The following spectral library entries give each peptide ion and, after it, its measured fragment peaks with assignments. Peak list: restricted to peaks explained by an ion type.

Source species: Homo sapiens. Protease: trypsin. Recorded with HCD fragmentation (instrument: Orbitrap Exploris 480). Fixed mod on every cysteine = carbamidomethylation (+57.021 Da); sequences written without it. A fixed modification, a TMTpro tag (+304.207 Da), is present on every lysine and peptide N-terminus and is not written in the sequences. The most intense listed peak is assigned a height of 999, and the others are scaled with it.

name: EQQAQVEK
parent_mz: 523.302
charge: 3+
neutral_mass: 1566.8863
mass_to_charge: [434.256, 451.320, 305.214, 562.315, 580.363, 690.373, 679.431, 761.411, 562.352, 662.379, 790.462]
rel_int: [999, 898, 889, 784, 664, 571, 363, 324, 200, 174, 127]
annotation: ["b1", "y1", "whole tag", "b2", "y2", "b3", "y3", "b4", "y2-H2O", "a3", "y4-NH3"]
Confidence: confident

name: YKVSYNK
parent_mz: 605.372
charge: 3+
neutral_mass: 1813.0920
mass_to_charge: [451.320, 305.214, 136.076, 815.458, 565.362, 914.529, 468.278, 548.341]
rel_int: [999, 696, 254, 174, 135, 106, 102, 76]
annotation: ["y1", "whole tag", "immonium Y", "y4", "y2", "y5", "b1", "y2-NH3"]
Confidence: confident